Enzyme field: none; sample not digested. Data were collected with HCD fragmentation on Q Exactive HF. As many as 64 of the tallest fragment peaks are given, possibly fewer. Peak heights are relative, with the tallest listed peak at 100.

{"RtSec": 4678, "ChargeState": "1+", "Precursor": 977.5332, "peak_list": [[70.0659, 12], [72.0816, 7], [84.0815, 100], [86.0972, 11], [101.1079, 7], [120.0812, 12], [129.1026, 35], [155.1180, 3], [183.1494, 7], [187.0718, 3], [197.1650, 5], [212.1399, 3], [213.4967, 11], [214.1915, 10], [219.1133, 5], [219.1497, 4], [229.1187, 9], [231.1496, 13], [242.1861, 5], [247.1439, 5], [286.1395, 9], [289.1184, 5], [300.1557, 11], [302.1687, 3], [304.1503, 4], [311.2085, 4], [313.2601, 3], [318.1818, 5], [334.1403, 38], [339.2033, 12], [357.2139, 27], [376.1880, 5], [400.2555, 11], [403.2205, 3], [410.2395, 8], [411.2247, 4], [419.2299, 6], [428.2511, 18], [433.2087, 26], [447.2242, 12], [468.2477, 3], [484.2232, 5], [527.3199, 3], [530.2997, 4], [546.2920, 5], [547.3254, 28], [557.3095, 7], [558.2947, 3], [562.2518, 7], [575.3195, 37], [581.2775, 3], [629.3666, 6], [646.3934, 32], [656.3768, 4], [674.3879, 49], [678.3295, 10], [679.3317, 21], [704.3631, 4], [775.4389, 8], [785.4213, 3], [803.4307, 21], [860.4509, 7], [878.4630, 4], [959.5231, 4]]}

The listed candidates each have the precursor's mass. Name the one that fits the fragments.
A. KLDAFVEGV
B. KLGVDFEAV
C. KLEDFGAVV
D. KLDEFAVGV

A. b and y ions that find a matching peak: 9 for A, 3 for B, 2 for C and 5 for D.

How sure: very high
Ion assignments:
72.08: imm(V)
84.08: imm(K-NH3)
86.10: imm(L/I)
101.11: a1
120.08: imm(F)
214.19: a2
242.19: b2
286.14: y3-H2O
300.16: int LDA
304.15: y3
318.18: int AFV
334.14: int DAF
357.21: b3
376.19: int FVE
400.26: a4
403.22: y4
410.24: b4-H2O
411.22: b4-NH3
428.25: b4
433.21: int DAFV
447.22: int LDAF
547.33: a5
557.31: b5-H2O
558.29: b5-NH3
575.32: b5
646.39: a6
656.38: b6-H2O
674.39: b6
775.44: a7
785.42: b7-H2O
803.43: b7
860.45: b8
959.52: p-H2O